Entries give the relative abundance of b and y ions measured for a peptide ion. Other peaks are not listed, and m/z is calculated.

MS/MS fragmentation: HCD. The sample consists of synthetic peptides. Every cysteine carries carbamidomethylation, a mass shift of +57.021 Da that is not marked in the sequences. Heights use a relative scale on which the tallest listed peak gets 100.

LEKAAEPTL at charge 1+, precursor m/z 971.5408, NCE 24
Mz=642.346 h=100 id=b(6)
Mz=729.414 h=8 id=y(7)
Mz=442.266 h=7 id=b(4)
Mz=513.303 h=7 id=b(5)
Mz=330.202 h=6 id=y(3)
Mz=840.446 h=6 id=b(8)
Mz=459.245 h=3 id=y(4)
Mz=601.319 h=3 id=y(6)
Mz=739.398 h=3 id=b(7)
Mz=371.229 h=2 id=b(3)

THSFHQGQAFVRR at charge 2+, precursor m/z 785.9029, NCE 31
Mz=175.119 h=100 id=y(1)
Mz=239.114 h=57 id=b(2)
Mz=1396.687 h=37 id=b(12)
Mz=666.850 h=35 id=y(11)(2+)
Mz=738.332 h=31 id=b(6)
Mz=326.146 h=25 id=b(3)
Mz=735.379 h=24 id=y(12)(2+)
Mz=610.273 h=13 id=b(5)
Mz=623.334 h=12 id=y(10)(2+)
Mz=833.474 h=12 id=y(7)
Mz=961.533 h=12 id=y(8)
Mz=549.799 h=11 id=y(9)(2+)
Mz=1098.592 h=10 id=y(9)
Mz=473.214 h=9 id=b(4)
Mz=1240.586 h=9 id=b(11)
Mz=698.847 h=7 id=b(12)(2+)
Mz=1332.692 h=7 id=y(11)
Mz=994.449 h=5 id=b(9)
Mz=1141.517 h=5 id=b(10)
Mz=331.220 h=4 id=y(2)
Mz=571.262 h=4 id=b(10)(2+)
Mz=795.353 h=4 id=b(7)
Mz=923.412 h=4 id=b(8)
Mz=1245.660 h=4 id=y(10)

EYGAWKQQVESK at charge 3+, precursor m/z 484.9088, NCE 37
Mz=234.145 h=100 id=y(2)
Mz=147.113 h=32 id=y(1)
Mz=363.187 h=24 id=y(3)
Mz=718.373 h=23 id=y(6)
Mz=423.738 h=21 id=y(7)(2+)
Mz=462.256 h=21 id=y(4)
Mz=846.468 h=18 id=y(7)
Mz=516.777 h=12 id=y(8)(2+)
Mz=590.314 h=12 id=y(5)
Mz=580.807 h=10 id=y(10)(2+)
Mz=293.113 h=3 id=b(2)
Mz=552.296 h=3 id=y(9)(2+)
Mz=1032.547 h=3 id=y(8)

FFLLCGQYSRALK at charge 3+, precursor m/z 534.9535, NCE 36
Mz=922.510 h=100 id=y(8)
Mz=541.774 h=90 id=y(9)(2+)
Mz=1082.541 h=86 id=y(9)
Mz=295.144 h=71 id=b(2)
Mz=737.430 h=58 id=y(6)
Mz=598.316 h=49 id=y(10)(2+)
Mz=654.858 h=34 id=y(11)(2+)
Mz=147.113 h=31 id=y(1)
Mz=574.367 h=31 id=y(5)
Mz=1195.625 h=21 id=y(10)
Mz=865.489 h=20 id=y(7)
Mz=461.759 h=11 id=y(8)(2+)
Mz=728.392 h=11 id=y(12)(2+)
Mz=408.228 h=9 id=b(3)
Mz=487.335 h=9 id=y(4)
Mz=260.197 h=8 id=y(2)
Mz=331.234 h=6 id=y(3)
Mz=433.248 h=3 id=y(7)(2+)

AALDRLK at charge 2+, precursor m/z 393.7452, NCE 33
Mz=644.409 h=100 id=y(5)
Mz=531.325 h=77 id=y(4)
Mz=147.113 h=44 id=y(1)
Mz=715.446 h=35 id=y(6)
Mz=416.298 h=31 id=y(3)
Mz=143.081 h=28 id=b(2)
Mz=322.708 h=26 id=y(5)(2+)
Mz=358.227 h=20 id=y(6)(2+)
Mz=260.197 h=11 id=y(2)
Mz=527.294 h=8 id=b(5)
Mz=256.166 h=3 id=b(3)

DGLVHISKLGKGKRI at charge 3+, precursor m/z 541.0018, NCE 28
Mz=618.899 h=100 id=y(11)(2+)
Mz=286.140 h=44 id=b(3)
Mz=668.433 h=44 id=y(12)(2+)
Mz=550.369 h=33 id=y(10)(2+)
Mz=473.319 h=11 id=y(4)
Mz=493.827 h=11 id=y(9)(2+)
Mz=574.843 h=11 id=b(11)(2+)

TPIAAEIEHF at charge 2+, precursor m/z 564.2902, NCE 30
Mz=816.389 h=100 id=y(7)
Mz=513.766 h=65 id=y(9)(2+)
Mz=745.352 h=50 id=y(6)
Mz=303.145 h=47 id=y(2)
Mz=199.108 h=44 id=b(2)
Mz=929.473 h=41 id=y(8)
Mz=312.192 h=28 id=b(3)
Mz=383.229 h=22 id=b(4)
Mz=674.314 h=15 id=y(5)
Mz=432.188 h=13 id=y(3)
Mz=545.272 h=13 id=y(4)
Mz=481.751 h=11 id=b(9)(2+)
Mz=454.266 h=7 id=b(5)
Mz=583.309 h=6 id=b(6)
Mz=825.435 h=5 id=b(8)
Mz=1026.526 h=5 id=y(9)
Mz=696.393 h=4 id=b(7)
Mz=166.086 h=2 id=y(1)
Mz=465.240 h=2 id=y(8)(2+)

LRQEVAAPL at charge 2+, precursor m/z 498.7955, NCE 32
Mz=229.155 h=100 id=y(2)
Mz=768.436 h=75 id=b(7)
Mz=697.399 h=27 id=b(6)
Mz=626.362 h=7 id=b(5)
Mz=527.294 h=6 id=b(4)
Mz=300.192 h=4 id=y(3)
Mz=132.102 h=2 id=y(1)
Mz=270.192 h=1 id=b(2)

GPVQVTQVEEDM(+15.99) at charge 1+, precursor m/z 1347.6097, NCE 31
Mz=481.277 h=100 id=b(5)
Mz=382.208 h=76 id=b(4)
Mz=809.452 h=68 id=b(8)
Mz=710.383 h=62 id=b(7)
Mz=582.325 h=45 id=b(6)
Mz=254.150 h=34 id=b(3)
Mz=638.234 h=27 id=y(5)
Mz=281.080 h=24 id=y(2)
Mz=938.494 h=21 id=b(9)
Mz=1182.564 h=21 id=b(11)
Mz=867.340 h=19 id=y(7)
Mz=766.292 h=17 id=y(6)
Mz=539.165 h=15 id=y(4)
Mz=1067.537 h=14 id=b(10)
Mz=155.081 h=12 id=b(2)
Mz=410.123 h=12 id=y(3)
Mz=166.053 h=11 id=y(1)

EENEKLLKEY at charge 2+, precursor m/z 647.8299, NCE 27
Mz=557.293 h=100 id=b(9)(2+)
Mz=439.219 h=75 id=y(3)
Mz=856.441 h=72 id=b(7)
Mz=743.357 h=49 id=b(6)
Mz=518.787 h=44 id=y(8)(2+)
Mz=793.482 h=38 id=y(6)
Mz=182.081 h=35 id=y(1)
Mz=1036.567 h=34 id=y(8)
Mz=552.303 h=31 id=y(4)
Mz=665.387 h=31 id=y(5)
Mz=984.536 h=30 id=b(8)
Mz=259.092 h=27 id=b(2)
Mz=311.124 h=25 id=y(2)
Mz=583.309 h=24 id=y(9)(2+)
Mz=922.524 h=18 id=y(7)
Mz=502.178 h=14 id=b(4)
Mz=373.135 h=10 id=b(3)
Mz=492.772 h=10 id=b(8)(2+)
Mz=1113.579 h=8 id=b(9)
Mz=372.182 h=3 id=b(6)(2+)
Mz=397.245 h=3 id=y(6)(2+)
Mz=461.766 h=3 id=y(7)(2+)

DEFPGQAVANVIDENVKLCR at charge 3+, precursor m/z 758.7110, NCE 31
Mz=245.077 h=100 id=b(2)
Mz=941.994 h=81 id=y(17)(2+)
Mz=715.875 h=45 id=y(12)(2+)
Mz=800.927 h=37 id=y(14)(2+)
Mz=765.409 h=34 id=y(13)(2+)
Mz=1033.510 h=33 id=y(8)
Mz=1146.594 h=32 id=y(9)
Mz=893.467 h=26 id=y(16)(2+)
Mz=1430.742 h=18 id=y(12)
Mz=576.329 h=17 id=y(4)
Mz=448.234 h=16 id=y(3)
Mz=680.356 h=16 id=y(11)(2+)
Mz=623.335 h=15 id=y(10)(2+)
Mz=918.483 h=15 id=y(7)
Mz=335.150 h=12 id=y(2)
Mz=573.800 h=12 id=y(9)(2+)
Mz=1359.705 h=12 id=y(11)
Mz=459.745 h=11 id=y(7)(2+)
Mz=175.119 h=10 id=y(1)
Mz=789.440 h=10 id=y(6)
Mz=392.145 h=9 id=b(3)
Mz=1245.662 h=9 id=y(10)
Mz=864.957 h=8 id=y(15)(2+)
Mz=1015.528 h=8 id=y(18)(2+)
Mz=517.258 h=7 id=y(8)(2+)
Mz=675.397 h=7 id=y(5)
Mz=1529.810 h=5 id=y(13)
Mz=395.224 h=3 id=y(6)(2+)
Mz=1600.848 h=3 id=y(14)
Mz=288.668 h=2 id=y(4)(2+)
Mz=745.315 h=2 id=b(7)
Mz=844.384 h=2 id=b(8)

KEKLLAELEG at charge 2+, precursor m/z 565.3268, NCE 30
Mz=812.488 h=100 id=b(7)
Mz=925.572 h=100 id=b(8)
Mz=527.811 h=72 id=b(9)(2+)
Mz=463.289 h=69 id=b(8)(2+)
Mz=612.408 h=44 id=b(5)
Mz=205.082 h=43 id=y(2)
Mz=318.166 h=40 id=y(3)
Mz=406.747 h=31 id=b(7)(2+)
Mz=683.445 h=31 id=b(6)
Mz=499.324 h=22 id=b(4)
Mz=386.240 h=13 id=b(3)
Mz=1001.551 h=13 id=y(9)
Mz=872.509 h=9 id=y(8)
Mz=258.145 h=7 id=b(2)
Mz=518.246 h=7 id=y(5)
Mz=447.209 h=6 id=y(4)
Mz=342.226 h=4 id=b(6)(2+)
Mz=631.330 h=4 id=y(6)
Mz=744.414 h=1 id=y(7)